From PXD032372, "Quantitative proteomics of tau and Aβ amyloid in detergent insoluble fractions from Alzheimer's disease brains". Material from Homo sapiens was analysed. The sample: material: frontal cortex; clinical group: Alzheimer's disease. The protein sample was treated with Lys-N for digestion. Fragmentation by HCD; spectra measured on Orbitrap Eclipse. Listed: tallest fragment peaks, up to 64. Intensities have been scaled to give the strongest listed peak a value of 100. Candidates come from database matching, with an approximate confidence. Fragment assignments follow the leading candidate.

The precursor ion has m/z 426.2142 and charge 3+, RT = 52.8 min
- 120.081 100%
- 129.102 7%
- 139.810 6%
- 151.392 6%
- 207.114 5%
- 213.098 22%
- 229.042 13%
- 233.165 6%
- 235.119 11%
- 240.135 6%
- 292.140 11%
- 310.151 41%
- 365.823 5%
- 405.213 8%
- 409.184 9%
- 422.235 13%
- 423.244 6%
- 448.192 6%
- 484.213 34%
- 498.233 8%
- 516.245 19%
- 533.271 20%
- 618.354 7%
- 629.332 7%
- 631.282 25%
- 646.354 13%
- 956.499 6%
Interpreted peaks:
120.081  immonium F
213.098  y_2
235.119  int(PH)
240.135  b_2-H2O
292.140  y_3-H2O
310.151  y_3
405.213  b_3
409.184  int(SSPH)
484.213  y_5
516.245  b_4-NH3
533.271  b_4
629.332  b_5-NH3
631.282  y_6
646.354  b_5
What it could be:
* KEFQLFSSPHG, 99%
Calculated mass: 1275.6248 Da; Share of listed intensity explained: 78%; Backbone bonds with an ion: 6 of 10; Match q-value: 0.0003; Order not fixed by the main ion series: K1-F3, H10-G11